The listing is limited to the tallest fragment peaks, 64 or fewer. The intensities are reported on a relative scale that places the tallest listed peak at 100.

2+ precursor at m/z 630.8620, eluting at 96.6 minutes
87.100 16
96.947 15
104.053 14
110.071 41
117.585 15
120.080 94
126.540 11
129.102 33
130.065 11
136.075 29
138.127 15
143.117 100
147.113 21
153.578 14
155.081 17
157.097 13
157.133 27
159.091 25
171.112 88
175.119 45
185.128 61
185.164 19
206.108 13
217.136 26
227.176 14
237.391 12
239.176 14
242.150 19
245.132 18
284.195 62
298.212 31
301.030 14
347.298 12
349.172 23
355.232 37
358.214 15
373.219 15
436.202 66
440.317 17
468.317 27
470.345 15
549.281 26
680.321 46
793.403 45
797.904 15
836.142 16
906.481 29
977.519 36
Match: GILALLMISSDK
Assignment confidence: confident, 99%
Mods: none; Elemental formula: C56H101N13O17S; Intensity explained: 62%; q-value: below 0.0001; From protein: UDP-glucuronate decarboxylase (Uxs, A0A0K2GFL2); Position in protein: 222-233; Species: Nitrospira moscoviensis
Ion assignments: 143.117 is a2, 171.112 is b2, 436.202 is y4, 284.195 is b3, 185.128 is int LA, 680.321 is y6, 793.403 is y7, 355.232 is b4, 977.519 is y9, 129.102 is y1-H2O, 298.212 is int ILA, 906.481 is y8, 468.317 is b5, 157.133 is int LA-CO, 549.281 is y5, 217.136 is int LM-CO, 349.172 is y3, 147.113 is y1, 245.132 is int LM, 440.317 is a5, 358.214 is int LLM, 104.053 is imm. M, 227.176 is int IL

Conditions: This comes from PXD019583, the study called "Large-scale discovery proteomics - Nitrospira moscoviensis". The analysed material came from Nitrospira moscoviensis. Sample details: run type: fraction series; strain: M-1; genome: NZ_CP011801.1; material: cells; medium: NOB mineral salts medium with nitrite; setting: membrane bioreactor, steady state; extract: soluble protein fraction, high pH reversed-phase fractionated; fraction: high pH fraction 8. The proteins had been digested by trypsin. The mass spectrometer used for acquisition was Q Exactive.